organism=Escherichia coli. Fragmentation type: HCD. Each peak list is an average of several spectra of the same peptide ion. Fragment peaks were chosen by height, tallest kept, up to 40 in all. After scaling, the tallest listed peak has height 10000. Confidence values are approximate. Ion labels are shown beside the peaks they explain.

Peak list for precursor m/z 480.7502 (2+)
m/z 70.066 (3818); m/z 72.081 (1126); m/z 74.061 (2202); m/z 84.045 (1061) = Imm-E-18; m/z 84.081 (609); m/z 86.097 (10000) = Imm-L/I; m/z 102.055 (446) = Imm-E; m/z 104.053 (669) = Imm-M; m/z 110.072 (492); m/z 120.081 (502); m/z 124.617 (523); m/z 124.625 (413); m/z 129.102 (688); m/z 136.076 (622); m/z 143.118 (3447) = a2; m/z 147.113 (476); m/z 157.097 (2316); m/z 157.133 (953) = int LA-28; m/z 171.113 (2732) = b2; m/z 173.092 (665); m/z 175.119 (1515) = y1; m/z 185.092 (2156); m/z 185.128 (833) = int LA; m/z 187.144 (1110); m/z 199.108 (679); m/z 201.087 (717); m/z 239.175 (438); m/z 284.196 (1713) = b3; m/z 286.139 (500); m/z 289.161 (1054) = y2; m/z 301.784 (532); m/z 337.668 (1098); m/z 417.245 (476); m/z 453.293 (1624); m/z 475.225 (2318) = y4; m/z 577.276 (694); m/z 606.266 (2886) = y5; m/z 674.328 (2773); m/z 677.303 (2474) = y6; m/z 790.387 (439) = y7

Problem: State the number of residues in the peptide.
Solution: 9 residues long.

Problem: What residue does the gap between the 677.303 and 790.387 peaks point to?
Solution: With a residue mass of 113.084, leucine or isoleucine (L/I) matches the gap of 113.084.

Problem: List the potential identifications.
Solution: GLLAMGENR (prob. 0.99)

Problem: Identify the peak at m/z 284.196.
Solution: m/z 284.196 is labelled b3, which refers to the first 3 residues (GLL), charge 1+.

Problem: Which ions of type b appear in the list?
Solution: b2 and b3.